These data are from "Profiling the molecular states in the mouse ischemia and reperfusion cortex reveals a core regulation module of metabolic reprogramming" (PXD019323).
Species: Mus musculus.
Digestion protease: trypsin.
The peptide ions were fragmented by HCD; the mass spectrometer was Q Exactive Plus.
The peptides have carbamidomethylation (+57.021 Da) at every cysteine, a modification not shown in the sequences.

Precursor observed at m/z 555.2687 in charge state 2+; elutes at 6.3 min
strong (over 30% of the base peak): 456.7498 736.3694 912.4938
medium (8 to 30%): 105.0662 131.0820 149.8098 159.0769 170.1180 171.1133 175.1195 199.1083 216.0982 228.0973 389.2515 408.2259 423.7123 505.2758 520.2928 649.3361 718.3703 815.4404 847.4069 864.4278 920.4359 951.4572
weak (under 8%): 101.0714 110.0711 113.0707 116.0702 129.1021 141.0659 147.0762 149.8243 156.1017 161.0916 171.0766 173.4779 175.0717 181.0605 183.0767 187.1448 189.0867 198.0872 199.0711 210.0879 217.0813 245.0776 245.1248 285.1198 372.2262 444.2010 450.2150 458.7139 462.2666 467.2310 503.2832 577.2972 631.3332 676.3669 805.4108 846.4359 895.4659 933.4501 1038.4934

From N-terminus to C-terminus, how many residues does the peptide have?
9 residues in total.

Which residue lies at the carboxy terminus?
Arginine, i.e. R.

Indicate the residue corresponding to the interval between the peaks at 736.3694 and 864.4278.
Between the peaks lies a gap of 128.0584, matching glutamine (Q), for which the residue mass is 128.0586.

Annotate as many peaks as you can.
y1 +R	175.1195
y2 +K(+86.04)	389.2515
y3 +M	520.2928
y4 +E	649.3361
y5 +S	736.3694
y6 +Q	864.4278
y7 +S	951.4572
y8 +S	1038.4934
b2 +AS	159.0769
y2-NH3	372.2262
y6-NH3	847.4069
y6-H2O++	423.7123
y7-H2O	933.4501
y7-H2O++	467.2310
b2-H2O	141.0659
b3-H2O	228.0973
a2	131.0820
SS-CO internal	147.0762
SS internal	175.0717
SE-CO internal	189.0867
SQ-H2O internal	198.0872
SE-H2O internal	199.0711
SQ internal	216.0982
SE internal	217.0813
Imm-Q	101.0714

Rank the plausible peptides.
* ASSQSEMK(+86.04)R, fairly confident

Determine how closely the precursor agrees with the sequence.
With a calculated m/z of 555.2664, the error comes to +4.1 ppm.

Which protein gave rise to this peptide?
Ephexin-1 (Ngef, Q8CHT1), residues 583 to 591.

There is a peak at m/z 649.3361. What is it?
What appears at m/z 649.3361 is y4, namely the last 4 residues (EMKR), charge 1+.

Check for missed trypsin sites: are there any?
No site was missed.